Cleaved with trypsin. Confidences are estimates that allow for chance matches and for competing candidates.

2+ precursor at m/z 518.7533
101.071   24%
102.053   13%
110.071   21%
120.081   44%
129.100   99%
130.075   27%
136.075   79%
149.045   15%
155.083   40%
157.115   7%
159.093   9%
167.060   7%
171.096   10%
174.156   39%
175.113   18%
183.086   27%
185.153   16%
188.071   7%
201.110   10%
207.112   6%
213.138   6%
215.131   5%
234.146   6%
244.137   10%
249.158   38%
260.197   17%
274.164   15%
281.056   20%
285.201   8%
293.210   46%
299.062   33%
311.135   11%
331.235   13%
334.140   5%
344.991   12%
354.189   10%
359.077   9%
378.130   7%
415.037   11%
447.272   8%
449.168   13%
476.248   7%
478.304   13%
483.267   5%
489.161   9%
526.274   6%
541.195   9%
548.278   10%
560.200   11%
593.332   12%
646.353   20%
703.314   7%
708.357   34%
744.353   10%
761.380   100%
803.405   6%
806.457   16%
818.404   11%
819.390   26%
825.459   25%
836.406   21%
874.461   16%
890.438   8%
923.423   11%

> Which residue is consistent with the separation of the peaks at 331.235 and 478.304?
The gap is 147.069, which matches phenylalanine (F), residue mass 147.068.

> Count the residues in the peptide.
It contains 9 residues.

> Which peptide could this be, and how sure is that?
#1 EAQDDFAIK (secure)

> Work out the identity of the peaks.
260.197 -> y2 | 331.235 -> y3 | 478.304 -> y4 | 593.332 -> y5 | 708.357 -> y6 | 818.404 -> y7-H2O | 819.390 -> y7-NH3 | 311.135 -> b3-H2O | 541.195 -> b5-H2O | 102.053 -> a1 | 101.071 -> imm(Q) | 120.081 -> imm(F)

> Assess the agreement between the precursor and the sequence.
Since the calculated m/z is 518.7509, the error works out to +4.6 ppm.

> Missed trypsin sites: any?
It has none.

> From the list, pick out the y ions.
y2, y3, y4, y5 and y6.